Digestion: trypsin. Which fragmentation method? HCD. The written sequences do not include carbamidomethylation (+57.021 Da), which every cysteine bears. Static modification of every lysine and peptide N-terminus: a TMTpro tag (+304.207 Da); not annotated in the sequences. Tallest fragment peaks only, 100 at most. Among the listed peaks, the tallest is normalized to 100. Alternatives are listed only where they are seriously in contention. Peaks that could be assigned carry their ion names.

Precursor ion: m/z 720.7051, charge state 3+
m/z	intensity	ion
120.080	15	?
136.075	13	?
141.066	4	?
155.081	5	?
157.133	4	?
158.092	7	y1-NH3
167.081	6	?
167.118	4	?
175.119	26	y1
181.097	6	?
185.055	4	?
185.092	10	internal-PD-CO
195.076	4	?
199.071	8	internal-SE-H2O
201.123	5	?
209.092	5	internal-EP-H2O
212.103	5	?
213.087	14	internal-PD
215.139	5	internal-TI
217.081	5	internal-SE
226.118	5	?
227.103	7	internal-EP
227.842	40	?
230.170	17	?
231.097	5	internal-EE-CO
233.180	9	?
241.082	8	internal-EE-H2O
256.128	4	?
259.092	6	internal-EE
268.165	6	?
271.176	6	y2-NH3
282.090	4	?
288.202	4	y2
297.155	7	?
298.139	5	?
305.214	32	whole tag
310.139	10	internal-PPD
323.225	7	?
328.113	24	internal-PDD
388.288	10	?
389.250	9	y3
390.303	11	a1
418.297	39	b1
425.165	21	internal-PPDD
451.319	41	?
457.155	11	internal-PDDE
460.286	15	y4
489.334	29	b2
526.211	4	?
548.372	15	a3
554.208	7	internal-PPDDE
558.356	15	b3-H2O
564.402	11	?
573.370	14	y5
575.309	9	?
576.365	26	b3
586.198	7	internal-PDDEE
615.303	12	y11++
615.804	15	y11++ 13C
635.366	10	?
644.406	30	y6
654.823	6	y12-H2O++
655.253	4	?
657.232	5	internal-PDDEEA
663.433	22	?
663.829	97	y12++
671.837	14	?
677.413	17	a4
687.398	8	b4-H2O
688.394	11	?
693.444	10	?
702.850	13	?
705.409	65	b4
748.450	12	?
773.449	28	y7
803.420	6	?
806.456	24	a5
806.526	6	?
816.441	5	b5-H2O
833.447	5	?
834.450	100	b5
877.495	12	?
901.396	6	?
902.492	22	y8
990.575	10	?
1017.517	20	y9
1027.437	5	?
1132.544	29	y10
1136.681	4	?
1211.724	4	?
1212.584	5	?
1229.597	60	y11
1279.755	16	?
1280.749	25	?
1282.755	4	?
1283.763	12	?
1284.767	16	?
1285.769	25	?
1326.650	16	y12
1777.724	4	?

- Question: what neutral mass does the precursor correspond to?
  Neutral mass: 2159.093 Da; formula: (m/z − 1.00728) × 3.

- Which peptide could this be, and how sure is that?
  LASEEPPDDEEALATIR [0.99]

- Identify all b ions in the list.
  b1, b2, b3, b4 and b5.